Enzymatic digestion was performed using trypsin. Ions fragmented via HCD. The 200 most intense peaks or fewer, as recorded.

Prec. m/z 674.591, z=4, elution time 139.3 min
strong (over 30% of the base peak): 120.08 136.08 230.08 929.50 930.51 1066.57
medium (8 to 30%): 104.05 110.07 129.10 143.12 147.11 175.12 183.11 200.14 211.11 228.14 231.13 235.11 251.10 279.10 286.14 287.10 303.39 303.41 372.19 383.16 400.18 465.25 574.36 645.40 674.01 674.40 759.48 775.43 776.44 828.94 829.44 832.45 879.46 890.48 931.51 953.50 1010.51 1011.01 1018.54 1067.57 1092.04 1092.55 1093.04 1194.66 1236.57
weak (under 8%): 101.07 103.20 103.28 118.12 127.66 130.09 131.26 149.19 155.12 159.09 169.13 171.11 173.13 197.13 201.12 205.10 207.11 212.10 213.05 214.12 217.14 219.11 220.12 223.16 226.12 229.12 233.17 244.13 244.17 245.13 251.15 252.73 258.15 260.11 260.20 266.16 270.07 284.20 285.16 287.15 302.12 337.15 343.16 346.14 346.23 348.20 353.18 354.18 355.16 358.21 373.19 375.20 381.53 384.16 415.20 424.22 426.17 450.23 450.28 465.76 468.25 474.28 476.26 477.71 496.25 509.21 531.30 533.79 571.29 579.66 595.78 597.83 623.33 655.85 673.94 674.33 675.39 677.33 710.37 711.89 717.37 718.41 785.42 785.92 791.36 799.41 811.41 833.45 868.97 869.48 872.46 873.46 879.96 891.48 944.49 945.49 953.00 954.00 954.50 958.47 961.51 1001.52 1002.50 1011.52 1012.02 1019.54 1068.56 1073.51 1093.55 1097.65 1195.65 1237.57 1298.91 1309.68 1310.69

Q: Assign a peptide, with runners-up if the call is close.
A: INDGIYDFTSFIDKHPGGPFWIR
ID confidence: 99%
Competing matches: nothing close

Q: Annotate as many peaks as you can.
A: 110.07 (immonium H), 120.08 (immonium F), 136.08 (immonium Y), 143.12 (internal GI-CO), 159.09 (immonium W), 171.11 (internal GI), 175.12 (y1), 200.14 (a2), 201.12 (internal ID-CO), 207.11 (internal SF-CO), 211.11 (b2-NH3), 212.10 (internal PGG), 228.14 (b2), 229.12 (internal ID), 230.08 (internal ND), 235.11 (internal SF), 244.13 (internal DK), 251.10 (internal YD-CO), 266.16 (internal KH), 279.10 (internal YD), 286.14 (internal DGI), 287.10 (internal NDG), 287.15 (internal DGI 13C), 343.16 (b3), 348.20 (internal SFI), 372.19 (a4), 373.19 (a4 13C), 383.16 (b4-NH3), 384.16 (b4-NH3 13C), 400.18 (b4), 426.17 (internal YDF), 465.25 (y8^2), 465.76 (y8^2 13C), 474.28 (y3), 496.25 (b5-NH3), 533.79 (y9^2), 597.83 (y10^2), 711.89 (y12^2), 718.41 (y5), 775.43 (y6), 785.42 (y13^2), 785.92 (y13^2 13C), 791.36 (b7), 828.94 (y14^2), 829.44 (y14^2 13C), 832.45 (y7), 833.45 (y7 13C), 879.46 (y15^2), 879.96 (y15^2 13C), 929.50 (y8), 930.51 (y8 13C), 931.51 (y8 13C2), 944.49 (y16-NH3^2), 953.00 (y16^2), 953.50 (y16^2 13C), 954.00 (y16^2 13C2), 954.50 (y16^2 13C3), 1010.51 (y17^2), 1011.01 (y17^2 13C), 1011.52 (y17^2 13C2), 1012.02 (y17^2 13C3), 1066.57 (y9), 1067.57 (y9 13C), 1068.56 (y9 13C2), 1092.04 (y18^2), 1092.55 (y18^2 13C), 1093.04 (y18^2 13C2), 1093.55 (y18^2 13C3), 1194.66 (y10), 1309.68 (y11), 1310.69 (y11 13C)

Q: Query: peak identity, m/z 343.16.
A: That's b3 at m/z 343.16, in other words the first 3 residues (IND), charge 1+.

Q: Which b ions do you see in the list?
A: b2, b3, b4 and b7.

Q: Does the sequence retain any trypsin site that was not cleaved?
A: It contains 1, located after K14.

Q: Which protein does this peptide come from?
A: Cytochrome b5-related protein (Cyt-b5-r, P19967), residues 45 to 67.